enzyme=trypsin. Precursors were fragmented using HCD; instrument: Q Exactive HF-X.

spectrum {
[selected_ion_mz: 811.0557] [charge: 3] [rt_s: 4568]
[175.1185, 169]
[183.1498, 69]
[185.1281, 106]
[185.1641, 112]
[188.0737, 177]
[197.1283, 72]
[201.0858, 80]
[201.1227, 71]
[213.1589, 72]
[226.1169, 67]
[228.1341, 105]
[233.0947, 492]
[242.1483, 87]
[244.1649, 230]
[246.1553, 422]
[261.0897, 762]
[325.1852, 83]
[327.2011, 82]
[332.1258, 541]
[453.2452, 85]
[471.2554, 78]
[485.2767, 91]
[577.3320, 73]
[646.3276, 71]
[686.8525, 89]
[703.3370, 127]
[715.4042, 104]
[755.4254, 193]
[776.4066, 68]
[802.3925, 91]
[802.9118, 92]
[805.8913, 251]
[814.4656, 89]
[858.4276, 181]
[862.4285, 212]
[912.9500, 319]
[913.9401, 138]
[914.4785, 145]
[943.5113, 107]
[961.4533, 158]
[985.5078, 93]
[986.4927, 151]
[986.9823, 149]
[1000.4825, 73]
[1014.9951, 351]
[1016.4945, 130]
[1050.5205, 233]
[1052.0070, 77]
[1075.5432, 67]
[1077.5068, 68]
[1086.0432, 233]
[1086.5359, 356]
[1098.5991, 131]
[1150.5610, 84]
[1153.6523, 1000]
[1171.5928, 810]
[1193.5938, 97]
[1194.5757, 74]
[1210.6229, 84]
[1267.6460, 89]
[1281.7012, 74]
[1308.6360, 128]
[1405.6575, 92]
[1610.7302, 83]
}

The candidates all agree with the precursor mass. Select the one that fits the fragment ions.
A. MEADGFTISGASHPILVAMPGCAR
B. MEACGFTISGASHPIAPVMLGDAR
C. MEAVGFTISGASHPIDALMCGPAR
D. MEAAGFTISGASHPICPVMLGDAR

Which one? D, MEAAGFTISGASHPICPVMLGDAR.

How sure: 0.99
Assignments: y(1) at 175.1185, y(2) at 246.1553, y(9) at 961.4533, y(11) at 1171.5928, y(12) at 1308.6360, y(16) 2+ at 805.8913, y(17) 2+ at 862.4285, y(18) 2+ at 912.9500, y(19) 2+ at 986.4927, y(20) 2+ at 1014.9951, y(21) 2+ at 1050.5205, y(22) 2+ at 1086.0432, y(23) 2+ at 1150.5610, b(2) at 261.0897, b(3) at 332.1258, a(2) at 233.0947, int PV at 197.1283, int EA at 201.0858, int IS at 201.1227, y(22) 2+ isotope at 1086.5359